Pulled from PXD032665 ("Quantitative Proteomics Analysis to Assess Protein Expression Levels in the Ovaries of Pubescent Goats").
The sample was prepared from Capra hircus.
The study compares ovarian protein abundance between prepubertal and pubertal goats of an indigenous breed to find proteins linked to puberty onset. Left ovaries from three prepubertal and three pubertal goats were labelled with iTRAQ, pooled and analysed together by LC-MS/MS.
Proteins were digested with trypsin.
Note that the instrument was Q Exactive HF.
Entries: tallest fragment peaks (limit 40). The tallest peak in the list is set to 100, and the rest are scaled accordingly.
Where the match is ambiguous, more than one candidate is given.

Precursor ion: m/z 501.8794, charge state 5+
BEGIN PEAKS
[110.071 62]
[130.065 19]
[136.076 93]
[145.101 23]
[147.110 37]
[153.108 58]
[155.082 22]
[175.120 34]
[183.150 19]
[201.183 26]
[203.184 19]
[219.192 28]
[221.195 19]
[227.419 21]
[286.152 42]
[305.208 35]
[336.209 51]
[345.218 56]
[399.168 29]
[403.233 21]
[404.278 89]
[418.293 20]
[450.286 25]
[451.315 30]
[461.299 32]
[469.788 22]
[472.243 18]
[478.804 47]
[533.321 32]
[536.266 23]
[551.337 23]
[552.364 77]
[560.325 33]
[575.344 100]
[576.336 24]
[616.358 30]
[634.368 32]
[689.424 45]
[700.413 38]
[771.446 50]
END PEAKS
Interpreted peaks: 451.315 [y1], 552.364 [y2], 689.424 [y3], 345.218 [y3^2], 450.286 [y5^2], 478.804 [y6^2], 560.325 [y7^2], 404.278 [b1], 461.299 [b2], 575.344 [b3], 336.209 [y3-H2O^2], 469.788 [y6-H2O^2], 155.082 [internal GP], 399.168 [internal PWD], 110.071 [Imm-H], 136.076 [Imm-Y]
Best match: (+304.21)-VGNPWDSNVLYGPLHTK(+304.21) (0.99)
Modified residues: an iTRAQ 8-plex tag on the N-terminus and an iTRAQ 8-plex tag on K17
Theoretical neutral mass: 2504.3637 Da
Precursor mass error: -1.2 ppm
Matched intensity: 54%
Backbone bonds with an ion: 9 of 16
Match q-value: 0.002
Neutral mass: 2504.361 Da
Order not shown by the fragments: P4-L10, P13-L14